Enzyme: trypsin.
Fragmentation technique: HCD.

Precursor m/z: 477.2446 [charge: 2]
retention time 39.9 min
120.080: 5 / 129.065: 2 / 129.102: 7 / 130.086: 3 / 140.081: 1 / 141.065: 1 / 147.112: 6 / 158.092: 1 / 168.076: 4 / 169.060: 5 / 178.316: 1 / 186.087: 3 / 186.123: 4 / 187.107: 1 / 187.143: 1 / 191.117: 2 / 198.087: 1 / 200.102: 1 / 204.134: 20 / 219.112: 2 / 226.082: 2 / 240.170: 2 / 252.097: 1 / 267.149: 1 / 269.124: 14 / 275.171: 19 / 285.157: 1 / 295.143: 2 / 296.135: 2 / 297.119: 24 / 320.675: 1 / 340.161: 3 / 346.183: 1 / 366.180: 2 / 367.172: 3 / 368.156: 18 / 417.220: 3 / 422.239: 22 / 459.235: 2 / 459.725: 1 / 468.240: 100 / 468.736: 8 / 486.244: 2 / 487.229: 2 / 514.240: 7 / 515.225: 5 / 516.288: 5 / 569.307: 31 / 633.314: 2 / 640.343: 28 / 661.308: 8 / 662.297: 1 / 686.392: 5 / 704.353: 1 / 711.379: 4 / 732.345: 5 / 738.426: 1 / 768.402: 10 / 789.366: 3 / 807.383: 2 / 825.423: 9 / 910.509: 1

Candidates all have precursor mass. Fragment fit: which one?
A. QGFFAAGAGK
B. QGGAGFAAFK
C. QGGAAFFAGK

The peptide is QGGAAFFAGK (C). Series b and y, matched ions: 7 for A, 8 for B and 13 for C.

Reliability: 0.99
Peak annotations: {"y1+": 147.11, "y2+": 204.13, "y3+": 275.17, "y4+": 422.24, "y5+": 569.31, "y5++": 285.16, "y6+": 640.34, "y6++": 320.68, "y7+": 711.38, "y8+": 768.40, "y9+": 825.42, "b2+": 186.09, "b9+": 807.38, "y1-H2O+": 129.10, "y1-NH3+": 130.09, "y2-H2O+": 186.12, "y2-NH3+": 187.11, "b2-H2O+": 168.08, "b2-NH3+": 169.06, "b3-NH3+": 226.08, "b4-H2O+": 296.14, "b4-NH3+": 297.12, "b5-H2O+": 367.17, "b5-NH3+": 368.16, "b6-H2O+": 514.24, "b6-NH3+": 515.23, "b7-H2O+": 661.31, "b7-NH3+": 662.30, "b8-H2O+": 732.35, "b9-H2O+": 789.37, "a2+": 158.09, "precursor-H2O++": 468.24, "precursor-NH3++": 468.74, "internal GA": 129.07, "internal AF-CO": 191.12, "internal GAA": 200.10, "internal AF": 219.11, "internal FF-CO": 267.15, "internal FF": 295.14, "internal AFF": 366.18, "F immonium": 120.08}